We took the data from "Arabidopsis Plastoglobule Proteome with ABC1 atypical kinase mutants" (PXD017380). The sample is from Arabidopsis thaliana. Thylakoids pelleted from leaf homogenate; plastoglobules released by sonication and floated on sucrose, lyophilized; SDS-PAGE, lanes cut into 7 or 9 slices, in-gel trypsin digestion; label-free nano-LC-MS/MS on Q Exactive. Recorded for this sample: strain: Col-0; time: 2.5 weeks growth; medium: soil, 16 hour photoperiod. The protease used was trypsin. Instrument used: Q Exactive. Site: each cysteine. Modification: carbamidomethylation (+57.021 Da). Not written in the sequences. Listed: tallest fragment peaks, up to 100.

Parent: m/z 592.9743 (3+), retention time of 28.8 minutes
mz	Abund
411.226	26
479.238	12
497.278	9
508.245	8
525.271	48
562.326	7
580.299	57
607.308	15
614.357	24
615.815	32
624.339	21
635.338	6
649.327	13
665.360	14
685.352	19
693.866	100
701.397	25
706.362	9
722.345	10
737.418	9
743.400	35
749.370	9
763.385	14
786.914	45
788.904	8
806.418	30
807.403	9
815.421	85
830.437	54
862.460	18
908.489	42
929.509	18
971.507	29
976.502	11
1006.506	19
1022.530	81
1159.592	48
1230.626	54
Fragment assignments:
- 411.226: y3 +YTK
- 525.271: y4 +N
- 624.339: y5 +V
- 737.418: y6 +L
- 908.489: y8 +GN
- 1022.530: y9 +N
- 1159.592: y10 +H
- 580.299: y10++
- 1230.626: y11 +A
- 615.815: y11++
- 665.360: y12++ +V
- 693.866: y13++ +G
- 743.400: y14++ +V
- 786.914: y15++ +S
- 815.421: y16++ +G
- 508.245: y4-NH3
- 607.308: y5-NH3
- 685.352: y13-NH3++
- 806.418: y16-H2O++
- 807.403: b16-NH3++
Putative peptide: FGSVGVAHNGNLVNYTK, firm
Mods: none
Formula: C79H121N23O24
Monoisotopic mass: 1775.8955 Da
Explained intensity: 72%
Bond coverage: 13 of 16
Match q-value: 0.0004
Neutral mass: 1775.901 Da
Order not fixed by the main ion series: G10-N11, Y15-K17